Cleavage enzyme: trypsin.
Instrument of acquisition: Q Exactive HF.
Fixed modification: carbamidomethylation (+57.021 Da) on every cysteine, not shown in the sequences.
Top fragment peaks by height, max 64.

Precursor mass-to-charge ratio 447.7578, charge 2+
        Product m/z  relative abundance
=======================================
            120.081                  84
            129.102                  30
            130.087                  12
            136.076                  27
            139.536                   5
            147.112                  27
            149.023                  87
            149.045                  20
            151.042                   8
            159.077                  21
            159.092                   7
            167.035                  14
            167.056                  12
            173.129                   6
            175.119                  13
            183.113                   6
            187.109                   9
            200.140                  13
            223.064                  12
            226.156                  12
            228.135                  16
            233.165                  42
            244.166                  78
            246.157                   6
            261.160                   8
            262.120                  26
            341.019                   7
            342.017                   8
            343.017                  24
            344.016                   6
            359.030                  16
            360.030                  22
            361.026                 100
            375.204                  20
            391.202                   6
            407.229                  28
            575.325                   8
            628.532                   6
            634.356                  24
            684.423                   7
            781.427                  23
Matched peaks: y1 +K = 147.112, y2 +P = 244.166, y3 +Y = 407.229, y5 +NI = 634.356, y6 +F = 781.427, b2 +IF = 261.160, b3 +N = 375.204, y1-H2O = 129.102, y1-NH3 = 130.087, y2-H2O = 226.156, a2 = 233.165, int NI-CO = 200.140, int NI = 228.135, int FN = 262.120, imm F = 120.081, imm Y = 136.076
Top candidate: IFNIYPK, probability 0.99
PTMs: none; Calculated monoisotopic mass: 893.5011 Da; Mass error: -0.0 ppm; Intensity explained: 52%; Backbone bonds with an ion: 6 of 6; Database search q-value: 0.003; Measured neutral mass: 893.501 Da; Order not fixed by the main ion series: none